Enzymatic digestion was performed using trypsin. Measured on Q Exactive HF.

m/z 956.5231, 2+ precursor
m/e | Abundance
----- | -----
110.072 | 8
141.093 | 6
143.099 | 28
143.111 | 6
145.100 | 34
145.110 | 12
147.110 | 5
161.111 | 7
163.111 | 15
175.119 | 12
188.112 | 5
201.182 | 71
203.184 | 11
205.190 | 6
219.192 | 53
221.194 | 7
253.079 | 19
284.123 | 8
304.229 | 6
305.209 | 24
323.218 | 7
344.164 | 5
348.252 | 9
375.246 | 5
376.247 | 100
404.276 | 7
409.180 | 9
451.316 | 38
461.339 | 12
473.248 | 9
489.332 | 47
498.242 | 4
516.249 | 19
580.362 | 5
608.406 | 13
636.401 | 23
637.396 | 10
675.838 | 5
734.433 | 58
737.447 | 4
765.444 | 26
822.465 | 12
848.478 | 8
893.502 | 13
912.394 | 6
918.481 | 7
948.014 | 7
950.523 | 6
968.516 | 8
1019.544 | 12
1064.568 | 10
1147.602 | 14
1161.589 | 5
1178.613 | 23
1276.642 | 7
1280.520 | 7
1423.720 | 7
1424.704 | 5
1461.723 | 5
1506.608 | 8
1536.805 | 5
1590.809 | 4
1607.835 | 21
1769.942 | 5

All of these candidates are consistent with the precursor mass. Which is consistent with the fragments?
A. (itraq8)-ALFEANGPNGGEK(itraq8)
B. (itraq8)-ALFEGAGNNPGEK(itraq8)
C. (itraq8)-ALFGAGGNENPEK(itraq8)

B fits best. b and y ion matches: 12 for A, 19 for B and 9 for C.

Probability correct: 99%
Labelled peaks: 284.123: PGE internal, 348.252: a1, 376.247: b1, 451.316: y1, 461.339: a2, 473.248: y6-NH3++, 489.332: b2, 580.362: y2, 608.406: a3, 636.401: b3, 734.433: y4, 737.447: a4, 765.444: b4, 822.465: b5, 848.478: y5, 893.502: b6, 948.014: precursor-NH3++, 950.523: b7, 1019.544: y7, 1064.568: b8, 1147.602: y9, 1161.589: b9-NH3, 1178.613: b9, 1276.642: y10, 1423.720: y11, 1461.723: b12, 1536.805: y12